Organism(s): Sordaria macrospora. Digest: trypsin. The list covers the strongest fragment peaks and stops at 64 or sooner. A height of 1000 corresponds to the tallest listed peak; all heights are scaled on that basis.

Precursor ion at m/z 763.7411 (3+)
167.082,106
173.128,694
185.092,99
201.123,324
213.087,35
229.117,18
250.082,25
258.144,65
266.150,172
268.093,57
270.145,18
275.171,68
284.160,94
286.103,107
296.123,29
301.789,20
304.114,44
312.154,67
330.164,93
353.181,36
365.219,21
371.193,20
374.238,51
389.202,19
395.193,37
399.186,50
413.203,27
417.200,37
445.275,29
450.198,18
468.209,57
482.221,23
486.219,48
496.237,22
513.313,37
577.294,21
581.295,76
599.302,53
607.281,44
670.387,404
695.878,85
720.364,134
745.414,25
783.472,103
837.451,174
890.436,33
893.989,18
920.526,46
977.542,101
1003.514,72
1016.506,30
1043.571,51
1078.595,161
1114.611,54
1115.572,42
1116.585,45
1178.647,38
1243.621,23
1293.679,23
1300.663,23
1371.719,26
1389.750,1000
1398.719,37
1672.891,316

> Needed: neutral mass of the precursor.
The expression (m/z − 1.00728) × 3 evaluates to 2288.201 Da.

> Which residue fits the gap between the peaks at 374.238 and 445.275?
The interval measures 71.037 and matches alanine (A), residue mass 71.037.

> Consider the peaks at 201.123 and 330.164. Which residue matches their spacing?
Observed 129.041, residue mass 129.043, matched to glutamate (E).

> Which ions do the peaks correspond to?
[(275.17, "y2+"), (374.24, "y3+"), (445.28, "y4+"), (670.39, "y6+"), (783.47, "y7+"), (920.53, "y8+"), (977.54, "y9+"), (1078.60, "y10+"), (1389.75, "y13+"), (1672.89, "y16+"), (201.12, "b2+"), (330.16, "b3+"), (417.20, "b4+"), (258.14, "y2-NH3+"), (1371.72, "y13-H2O+"), (312.15, "b3-H2O+"), (399.19, "b4-H2O+"), (486.22, "b5-H2O+"), (599.30, "b6-H2O+"), (173.13, "a2+"), (389.20, "a4+"), (167.08, "int(PS-H2O)"), (185.09, "int(PS)"), (213.09, "int(PD)"), (229.12, "int(VE)"), (266.15, "int(PSV-H2O)"), (284.16, "int(PSV)"), (286.10, "int(ESS-H2O)"), (304.11, "int(ESS)"), (413.20, "int(PDVT)"), (496.24, "int(PSVPD)"), (607.28, "int(PDVTGH)")]

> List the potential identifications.
TVESSLPSVPDVTGHLPQAVQK
P(correct): 0.99

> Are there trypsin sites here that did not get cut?
Zero.

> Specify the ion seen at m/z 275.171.
Ion y2+ is the peak at m/z 275.171: the last 2 residues (QK), charge 1+.

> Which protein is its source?
Uncharacterized protein (SMACR_06292, A0A8S8ZWH9), residues 466 to 487.

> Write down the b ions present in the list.
b2, b3 and b4.